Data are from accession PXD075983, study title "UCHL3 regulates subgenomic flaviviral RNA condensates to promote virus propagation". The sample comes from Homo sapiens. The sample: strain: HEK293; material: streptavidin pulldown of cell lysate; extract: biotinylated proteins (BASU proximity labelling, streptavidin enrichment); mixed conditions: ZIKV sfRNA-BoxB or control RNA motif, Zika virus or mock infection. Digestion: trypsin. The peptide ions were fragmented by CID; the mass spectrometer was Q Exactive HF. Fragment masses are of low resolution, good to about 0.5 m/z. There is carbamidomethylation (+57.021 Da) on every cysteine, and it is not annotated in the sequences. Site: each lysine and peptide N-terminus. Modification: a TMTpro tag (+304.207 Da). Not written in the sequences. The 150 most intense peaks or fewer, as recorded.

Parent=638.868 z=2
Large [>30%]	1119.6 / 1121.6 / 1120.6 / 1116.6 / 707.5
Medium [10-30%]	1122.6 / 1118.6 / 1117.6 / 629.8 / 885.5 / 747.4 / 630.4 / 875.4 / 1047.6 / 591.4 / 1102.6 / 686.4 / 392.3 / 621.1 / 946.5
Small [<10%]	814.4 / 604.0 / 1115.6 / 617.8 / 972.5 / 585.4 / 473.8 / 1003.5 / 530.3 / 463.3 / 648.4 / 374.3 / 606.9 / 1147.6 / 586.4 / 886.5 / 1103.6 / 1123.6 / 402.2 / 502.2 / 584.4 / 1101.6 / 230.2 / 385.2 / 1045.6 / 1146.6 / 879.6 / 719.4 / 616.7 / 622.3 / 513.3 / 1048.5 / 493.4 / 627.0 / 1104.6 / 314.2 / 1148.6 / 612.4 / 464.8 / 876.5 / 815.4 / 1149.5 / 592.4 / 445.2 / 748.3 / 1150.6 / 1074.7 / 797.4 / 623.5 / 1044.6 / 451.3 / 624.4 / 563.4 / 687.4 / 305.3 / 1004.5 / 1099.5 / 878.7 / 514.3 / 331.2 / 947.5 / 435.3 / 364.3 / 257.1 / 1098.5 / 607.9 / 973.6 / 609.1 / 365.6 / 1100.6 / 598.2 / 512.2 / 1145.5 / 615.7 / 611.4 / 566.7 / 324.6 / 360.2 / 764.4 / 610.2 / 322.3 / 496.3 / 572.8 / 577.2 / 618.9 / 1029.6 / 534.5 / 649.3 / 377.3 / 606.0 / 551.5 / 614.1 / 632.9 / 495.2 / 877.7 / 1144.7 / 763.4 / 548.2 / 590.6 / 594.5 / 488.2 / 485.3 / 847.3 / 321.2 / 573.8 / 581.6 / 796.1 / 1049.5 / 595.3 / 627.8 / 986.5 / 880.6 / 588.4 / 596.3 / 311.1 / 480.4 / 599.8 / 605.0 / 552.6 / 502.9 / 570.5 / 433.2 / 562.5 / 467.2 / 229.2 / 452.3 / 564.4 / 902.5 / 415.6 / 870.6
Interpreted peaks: 331.2 = y3 +GVR, 402.2 = y4 +A, 530.3 = y5 +Q, 686.4 = y7 +GV, 814.4 = y8 +Q, 885.5 = y9 +A, 392.3 = b1 +S, 463.3 = b2 +A, 591.4 = b3 +Q, 648.4 = b4 +G, 747.4 = b5 +V, 875.4 = b6 +Q, 946.5 = b7 +A, 1003.5 = b8 +G, 1102.6 = b9 +V, 314.2 = y3-NH3, 385.2 = y4-NH3, 513.3 = y5-NH3, 612.4 = y6-NH3, 797.4 = y8-NH3, 445.2 = b2-H2O, 563.4 = a3, 719.4 = a5, 629.8 = p-H2O++, 592.4 = b3 isotope, 649.3 = b4 isotope, 687.4 = y7 isotope, 748.3 = b5 isotope, 815.4 = y8 isotope, 876.5 = b6 isotope, 886.5 = y9 isotope, 947.5 = b7 isotope, 1004.5 = b8 isotope, 1103.6 = b9 isotope
Suggested sequence: SAQGVQAGVR [99%]
Calculated mass: 1275.7220 Da | Explained intensity: 27% | Backbone bonds with an ion: 9 of 9 | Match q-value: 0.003 | From protein: Mediator of RNA polymerase II transcription subunit 12 (MED12, Q93074) | Species: Homo sapiens | Precursor neutral mass: 1275.721 Da | Residues whose order the peaks leave open: none